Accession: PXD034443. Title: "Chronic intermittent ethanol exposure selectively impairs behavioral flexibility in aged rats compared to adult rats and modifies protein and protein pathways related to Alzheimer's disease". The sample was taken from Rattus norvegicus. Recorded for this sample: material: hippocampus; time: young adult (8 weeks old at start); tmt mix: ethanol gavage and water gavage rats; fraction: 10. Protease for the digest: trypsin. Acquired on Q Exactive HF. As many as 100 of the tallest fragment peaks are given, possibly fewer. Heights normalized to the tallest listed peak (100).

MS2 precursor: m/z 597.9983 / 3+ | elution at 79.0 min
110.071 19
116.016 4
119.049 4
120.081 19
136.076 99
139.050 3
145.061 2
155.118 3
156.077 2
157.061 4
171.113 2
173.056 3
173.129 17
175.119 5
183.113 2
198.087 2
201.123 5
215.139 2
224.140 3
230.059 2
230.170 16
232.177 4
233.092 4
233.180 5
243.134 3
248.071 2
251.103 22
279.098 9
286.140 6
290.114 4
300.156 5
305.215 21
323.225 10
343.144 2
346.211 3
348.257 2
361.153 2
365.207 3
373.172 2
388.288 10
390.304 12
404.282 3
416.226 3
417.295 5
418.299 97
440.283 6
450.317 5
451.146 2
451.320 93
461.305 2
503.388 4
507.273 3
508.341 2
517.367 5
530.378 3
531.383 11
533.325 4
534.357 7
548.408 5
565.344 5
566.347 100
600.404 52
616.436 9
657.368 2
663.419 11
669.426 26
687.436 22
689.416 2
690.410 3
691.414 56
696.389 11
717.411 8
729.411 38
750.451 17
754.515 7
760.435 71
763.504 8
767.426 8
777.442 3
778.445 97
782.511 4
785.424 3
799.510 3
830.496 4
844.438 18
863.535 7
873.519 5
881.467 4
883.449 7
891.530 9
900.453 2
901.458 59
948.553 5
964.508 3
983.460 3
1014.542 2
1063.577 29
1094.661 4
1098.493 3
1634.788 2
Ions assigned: 451.320 (y1), 566.347 (y2), 729.411 (y3), 365.207 (y3(2+)), 844.438 (y4), 901.458 (y5), 1014.542 (y6), 418.299 (b1), 531.383 (b2), 691.414 (b3), 778.445 (b4), 891.530 (b5), 948.553 (b6), 1063.577 (b7), 883.449 (y5-H2O), 760.435 (b4-H2O), 873.519 (b5-H2O), 390.304 (a1), 503.388 (a2), 663.419 (a3), 750.451 (a4), 863.535 (a5), 145.061 (internal-GD-CO), 171.113 (internal-IG), 173.056 (internal-GD), 173.129 (internal-SI-CO), 183.113 (internal-SI-H2O), 201.123 (internal-SI), 230.059 (internal-C[Carbamidomethyl]S-H2O), 248.071 (internal-C[Carbamidomethyl]S), 251.103 (internal-DY-CO), 279.098 (internal-DY), 286.140 (internal-IGD), 343.144 (internal-LC[Carbamidomethyl]S-H2O), 361.153 (internal-LC[Carbamidomethyl]S), 373.172 (internal-SIGD), 451.146 (internal-GDYD), 136.076 (immonium Y), 305.215 (intact tag)
Peptide candidates:
* [TMTpro]-LLC[Carbamidomethyl]SIGDYDK[TMTpro] - 0.99
Modified residues: a TMTpro tag on the N-terminus, carbamidomethylation on C3 and a TMTpro tag on K10 | Chemical formula: C67[13C]14H132N14[15N]4O24S | Precursor error: -0.2 ppm | Cleavages seen: 9 of 9 | Observed mass: 1790.973 Da